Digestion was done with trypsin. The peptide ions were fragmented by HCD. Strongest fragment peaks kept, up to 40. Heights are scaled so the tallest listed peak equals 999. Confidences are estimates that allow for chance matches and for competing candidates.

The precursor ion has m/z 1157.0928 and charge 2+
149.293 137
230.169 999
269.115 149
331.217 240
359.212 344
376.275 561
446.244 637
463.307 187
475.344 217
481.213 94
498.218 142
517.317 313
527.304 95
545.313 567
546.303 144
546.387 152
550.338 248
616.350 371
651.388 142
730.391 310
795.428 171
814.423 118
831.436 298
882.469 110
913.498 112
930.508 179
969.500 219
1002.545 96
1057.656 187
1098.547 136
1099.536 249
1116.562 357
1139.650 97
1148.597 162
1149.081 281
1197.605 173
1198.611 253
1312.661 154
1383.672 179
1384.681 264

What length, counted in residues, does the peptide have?
Length: 19 residues.

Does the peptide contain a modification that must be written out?
Yep: a TMT 6/10/11-plex tag on the N-terminus and a TMT 6/10/11-plex tag on K19.

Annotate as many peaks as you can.
230.169 whole tag | 331.217 a1 | 359.212 b1 | 376.275 y1 | 446.244 b2 | 463.307 y2 | 517.317 a3 | 527.304 b3-H2O | 545.313 b3 | 550.338 y3 | 616.350 b4 | 651.388 y4 | 730.391 b5 | 795.428 y6 | 814.423 b6-NH3 | 831.436 b6 | 882.469 y7 | 930.508 b7 | 969.500 y8 | 1098.547 y9 | 1099.536 b9-NH3 | 1116.562 b9 | 1197.605 y10 | 1198.611 b10-NH3 | 1383.672 y12 | 1384.681 y12 13C

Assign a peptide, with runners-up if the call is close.
(+229.16)-ESVANTVADVESSGSTSSK(+229.16) (99%)